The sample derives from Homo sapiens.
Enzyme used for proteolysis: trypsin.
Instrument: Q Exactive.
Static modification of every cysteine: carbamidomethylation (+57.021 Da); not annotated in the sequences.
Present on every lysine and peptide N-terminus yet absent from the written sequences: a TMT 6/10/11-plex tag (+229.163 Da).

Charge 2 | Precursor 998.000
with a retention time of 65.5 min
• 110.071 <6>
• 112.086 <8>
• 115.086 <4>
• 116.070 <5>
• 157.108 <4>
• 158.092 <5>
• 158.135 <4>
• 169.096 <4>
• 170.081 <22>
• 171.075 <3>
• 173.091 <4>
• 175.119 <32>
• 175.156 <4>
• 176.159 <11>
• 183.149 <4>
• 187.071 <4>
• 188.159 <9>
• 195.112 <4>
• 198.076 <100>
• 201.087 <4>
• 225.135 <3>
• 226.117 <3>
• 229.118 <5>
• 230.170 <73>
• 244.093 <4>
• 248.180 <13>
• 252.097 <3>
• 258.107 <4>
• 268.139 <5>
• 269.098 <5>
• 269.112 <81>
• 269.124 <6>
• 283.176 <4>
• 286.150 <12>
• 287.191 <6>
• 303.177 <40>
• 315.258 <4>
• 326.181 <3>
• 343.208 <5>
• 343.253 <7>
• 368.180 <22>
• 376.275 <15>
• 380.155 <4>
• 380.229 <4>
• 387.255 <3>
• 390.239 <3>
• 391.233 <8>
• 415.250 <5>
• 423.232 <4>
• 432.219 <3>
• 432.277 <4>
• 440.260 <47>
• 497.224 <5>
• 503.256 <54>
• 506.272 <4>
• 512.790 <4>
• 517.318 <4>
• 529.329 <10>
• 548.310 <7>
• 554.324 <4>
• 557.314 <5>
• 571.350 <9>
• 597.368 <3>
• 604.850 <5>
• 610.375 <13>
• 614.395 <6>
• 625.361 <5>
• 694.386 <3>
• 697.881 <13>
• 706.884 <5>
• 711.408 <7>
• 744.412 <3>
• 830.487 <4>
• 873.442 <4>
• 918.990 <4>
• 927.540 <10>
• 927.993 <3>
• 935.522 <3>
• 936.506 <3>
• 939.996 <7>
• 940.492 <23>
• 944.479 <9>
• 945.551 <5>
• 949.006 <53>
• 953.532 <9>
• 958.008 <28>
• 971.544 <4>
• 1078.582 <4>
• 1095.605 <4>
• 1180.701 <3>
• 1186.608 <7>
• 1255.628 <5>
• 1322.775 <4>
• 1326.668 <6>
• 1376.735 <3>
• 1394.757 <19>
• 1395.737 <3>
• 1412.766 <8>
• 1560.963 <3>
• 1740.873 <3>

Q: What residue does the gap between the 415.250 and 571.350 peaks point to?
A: Taking the difference yields 156.100, in agreement with arginine (R), residue mass 156.101.

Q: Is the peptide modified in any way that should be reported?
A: Yes, the peptide carries phosphorylation on S5.

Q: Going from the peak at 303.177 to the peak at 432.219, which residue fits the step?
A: The gap comes to 129.042. The residue that fits is glutamate (E), residue mass 129.043.

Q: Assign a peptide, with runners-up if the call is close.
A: GQRAS[Phospho]LEAAIADAEQR
Confidence: 0.99

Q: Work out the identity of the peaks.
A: 112.09 imm. R-NH3, 157.11 y1-H2O, 158.09 y1-NH3, 175.12 y1, 230.17 cleaved tag, 258.11 ADA internal, 286.15 y2-NH3, 287.19 b1, 303.18 y2, 387.26 a2, 415.25 b2, 432.22 y3, 503.26 y4, 512.79 b8-H3PO4 2+, 548.31 b9-H3PO4 2+, 554.32 b3-NH3, 571.35 b3, 604.85 b10-H3PO4 2+, 625.36 b4-NH3, 697.88 b12-H3PO4 2+, 711.41 b5-H3PO4, 873.44 y8, 944.48 y9, 949.01 parent-H3PO4 2+, 953.53 b7-H3PO4, 1095.61 b9-H3PO4, 1186.61 y11, 1255.63 y12-H3PO4, 1326.67 y13-H3PO4, 1394.76 b12-H3PO4

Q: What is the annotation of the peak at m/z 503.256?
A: The annotation at m/z 503.256 is y4, which stands for the last 4 residues (AEQR), charge 1+.

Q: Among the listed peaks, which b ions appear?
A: b1, b2 and b3.

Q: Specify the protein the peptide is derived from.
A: Keratin, type II cytoskeletal 8 (KRT8, P05787), residues 326 to 341.

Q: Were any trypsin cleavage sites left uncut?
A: 1, located after R3.